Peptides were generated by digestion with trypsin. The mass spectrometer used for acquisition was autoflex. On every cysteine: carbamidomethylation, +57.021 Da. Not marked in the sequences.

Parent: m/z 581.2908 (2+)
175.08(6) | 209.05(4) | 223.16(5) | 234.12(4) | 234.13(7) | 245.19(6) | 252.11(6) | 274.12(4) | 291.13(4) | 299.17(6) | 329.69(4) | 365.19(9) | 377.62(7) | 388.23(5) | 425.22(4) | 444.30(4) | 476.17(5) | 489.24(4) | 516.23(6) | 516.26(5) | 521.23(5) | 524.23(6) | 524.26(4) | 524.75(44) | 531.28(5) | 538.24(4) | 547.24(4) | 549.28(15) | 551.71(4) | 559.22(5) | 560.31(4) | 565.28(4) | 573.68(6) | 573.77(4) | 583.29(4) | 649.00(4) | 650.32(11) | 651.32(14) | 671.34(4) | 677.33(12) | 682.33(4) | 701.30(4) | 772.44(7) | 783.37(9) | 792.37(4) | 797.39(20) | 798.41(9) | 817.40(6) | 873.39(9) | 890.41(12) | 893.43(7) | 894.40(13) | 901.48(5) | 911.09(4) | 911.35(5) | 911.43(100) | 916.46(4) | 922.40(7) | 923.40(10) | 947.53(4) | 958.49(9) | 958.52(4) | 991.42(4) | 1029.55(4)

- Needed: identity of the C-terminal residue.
  Arginine, R.

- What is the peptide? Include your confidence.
  #1 IHNFTTSWR | almost certain, 99%

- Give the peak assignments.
  252.11 internal-HN, 274.12 internal-SW, 365.19 b3, 516.23 y8-NH3++, 524.75 y8++, 549.28 y4, 650.32 y5, 783.37 b7-H2O, 797.39 y6, 893.43 y7-H2O, 894.40 y7-NH3, 911.43 y7

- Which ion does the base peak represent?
  At m/z 911.43: y7, corresponding to the last 7 residues (NFTTSWR), charge 1+.